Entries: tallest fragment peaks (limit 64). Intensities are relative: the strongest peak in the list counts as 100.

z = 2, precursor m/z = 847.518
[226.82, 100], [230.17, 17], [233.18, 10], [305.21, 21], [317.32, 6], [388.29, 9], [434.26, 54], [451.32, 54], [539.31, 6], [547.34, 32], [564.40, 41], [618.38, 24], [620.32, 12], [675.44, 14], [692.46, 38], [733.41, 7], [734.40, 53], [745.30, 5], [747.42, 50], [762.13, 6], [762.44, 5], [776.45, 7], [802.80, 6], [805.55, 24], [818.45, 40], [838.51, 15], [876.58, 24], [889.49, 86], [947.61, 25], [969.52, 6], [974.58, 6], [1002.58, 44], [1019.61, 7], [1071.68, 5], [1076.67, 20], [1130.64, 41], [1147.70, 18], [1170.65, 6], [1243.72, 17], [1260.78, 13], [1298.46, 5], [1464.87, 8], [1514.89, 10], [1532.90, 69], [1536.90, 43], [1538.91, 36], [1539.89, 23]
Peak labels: 451.32 (y1 +K[TMTpro]); 564.40 (y2 +L); 692.46 (y3 +Q); 805.55 (y4 +I); 876.58 (y5 +A); 947.61 (y6 +A); 1076.67 (y7 +E); 1147.70 (y8 +A); 1260.78 (y9 +L); 434.26 (b1 +[TMTpro]-E); 547.34 (b2 +L); 618.38 (b3 +A); 747.42 (b4 +E); 818.45 (b5 +A); 889.49 (b6 +A); 1002.58 (b7 +I); 1130.64 (b8 +Q); 1243.72 (b9 +L); 675.44 (y3-NH3); 974.58 (a7); 838.51 (prec-H2O 2+); 305.21 (intact tag)
Sequences that fit: {"[TMTpro]-ELAEAAIQLK[TMTpro]": "almost certain"}
Calculated mass: 1693.0271 Da
Bonds covered: 9 of 9
Protein match: Na/Pi-cotransporter family protein (Bd2221, Q6ML05)
Organism: Bdellovibrio bacteriovorus
Order not fixed by the main ion series: none

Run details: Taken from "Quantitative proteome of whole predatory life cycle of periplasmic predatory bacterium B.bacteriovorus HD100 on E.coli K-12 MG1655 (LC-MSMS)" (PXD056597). organism=Bdellovibrio bacteriovorus HD100. Protein digestion was performed with trypsin. These spectra were measured on Orbitrap Fusion Lumos.